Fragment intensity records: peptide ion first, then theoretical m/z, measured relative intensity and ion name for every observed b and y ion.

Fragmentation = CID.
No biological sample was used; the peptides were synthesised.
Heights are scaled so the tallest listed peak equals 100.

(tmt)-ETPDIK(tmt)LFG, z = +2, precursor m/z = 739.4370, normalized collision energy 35
[672.3402, 100] b4
[806.5338, 95] y5
[628.3867, 66] b7²⁺
[1018.6135, 63] y7
[571.8447, 55] b6²⁺
[701.9210, 53] b8²⁺
[359.2128, 34] b1
[460.2605, 33] b2
[1119.6611, 30] y8
[693.4497, 20] y4
[785.4243, 10] b5
[557.3132, 8] b3
[461.2840, 5] y6²⁺
[921.5607, 4] y6
[560.3342, 1] y8²⁺

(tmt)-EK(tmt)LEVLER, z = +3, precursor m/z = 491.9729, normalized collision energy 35
[650.3998, 100] b7²⁺
[585.8785, 30] b6²⁺
[479.8023, 21] b4²⁺
[529.3365, 18] b5²⁺
[175.1190, 17] y1
[359.2128, 5] b1
[516.3140, 5] y4
[558.3529, 5] y7²⁺
[415.2810, 3] b3²⁺
[758.4407, 2] y6
[645.3566, 1] y5

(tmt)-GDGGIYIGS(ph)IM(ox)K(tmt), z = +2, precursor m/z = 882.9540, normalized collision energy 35
[402.2186, 100] b2
[792.4089, 84] b6
[905.4930, 63] b7
[629.3456, 53] b5
[636.3952, 48] y3
[1363.6895, 45] y10
[803.3936, 39] y4
[376.2757, 34] y1
[860.4150, 26] y5
[459.2401, 24] b3
[1136.5624, 19] y7
[962.5145, 17] b8
[523.3112, 13] y2
[516.2615, 12] b4
[973.4991, 12] y6
[1389.6323, 12] b11
[739.8618, 8] y11²⁺
[287.1917, 5] b1
[1306.6680, 5] y9
[1249.6465, 4] y8
[653.8376, 3] y9²⁺
[487.2532, 2] y6²⁺
[682.3483, 2] y10²⁺
[568.7849, 1] y7²⁺
[625.3269, 1] y8²⁺
[1478.7163, 1] y11

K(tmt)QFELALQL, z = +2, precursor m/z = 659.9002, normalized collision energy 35
[594.3529, 100] b8²⁺
[530.3236, 32] b7²⁺
[473.7816, 25] b6²⁺
[1059.6400, 22] b7
[946.5559, 11] b6
[961.5353, 9] y8
[875.5188, 7] b5
[373.2445, 6] y3
[260.1605, 5] y2
[633.3922, 5] b3
[438.2631, 3] b5²⁺
[444.2816, 3] y4
[486.3238, 3] b2
[557.3657, 3] y5
[762.4348, 3] b4
[833.4767, 1] y7

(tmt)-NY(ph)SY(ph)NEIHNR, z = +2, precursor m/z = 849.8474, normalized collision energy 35
[426.2208, 100] y3
[539.3049, 99] y4
[782.3904, 94] y6
[762.7916, 93] b9²⁺
[1160.3900, 86] b6
[1273.4741, 81] b7
[587.2428, 74] b2
[705.7701, 57] b8²⁺
[668.3475, 56] y5
[1112.4520, 45] y8
[1031.3474, 43] b5
[289.1619, 37] y2
[674.2748, 35] b3
[1410.5330, 35] b8
[1524.5759, 29] b9
[344.2131, 28] b1
[1355.4817, 23] y9
[917.3045, 21] b4
[678.2445, 13] y9²⁺
[391.6988, 12] y6²⁺
[556.7297, 12] y8²⁺
[513.2137, 10] y7²⁺
[1025.4200, 10] y7
[334.6774, 4] y5²⁺

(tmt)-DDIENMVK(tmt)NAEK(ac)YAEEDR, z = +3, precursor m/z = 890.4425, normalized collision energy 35
[1105.5516, 100] y16²⁺
[1248.1042, 72] b17²⁺
[944.4980, 66] b12²⁺
[702.3508, 59] b4
[859.4452, 57] b11²⁺
[460.2241, 52] b2
[1190.5908, 50] b16²⁺
[1026.0297, 47] b13²⁺
[1126.0695, 45] b15²⁺
[759.4053, 41] b9²⁺
[984.4883, 38] y14²⁺
[1163.0652, 37] y17²⁺
[952.4371, 33] y7
[1061.5482, 31] b14²⁺
[812.4124, 29] y11²⁺
[816.3937, 26] b5
[947.4341, 23] b6
[1266.5597, 23] y10
[782.3315, 21] y6
[794.9239, 20] b10²⁺
[1046.5026, 18] b7
[345.1971, 16] b1
[1081.4796, 15] y8
[927.4669, 14] y13²⁺
[1152.5167, 14] y9
[1049.0096, 13] y15²⁺
[861.9467, 12] y12²⁺
[290.1459, 11] y2
[573.3082, 11] b3
[619.2682, 11] y5
[419.1885, 10] y3
[1623.8176, 7] y11
[548.2311, 6] y4
[1403.7605, 4] b8
[1588.8405, 2] b10
[1717.8831, 2] b11
[1517.8033, 1] b9

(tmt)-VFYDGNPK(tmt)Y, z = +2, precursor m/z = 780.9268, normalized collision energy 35
[807.4562, 100] y5
[754.3973, 99] b4
[636.3918, 34] y3
[690.3898, 26] b8²⁺
[922.4832, 22] y6
[1232.6149, 20] y8
[476.3070, 15] b2
[639.3704, 14] b3
[925.4617, 14] b6
[329.2386, 13] b1
[1085.5465, 12] y7
[539.3391, 10] y2
[750.4348, 7] y4
[811.4188, 4] b5
[543.2769, 2] y7²⁺
[616.8111, 1] y8²⁺
[1022.5145, 1] b7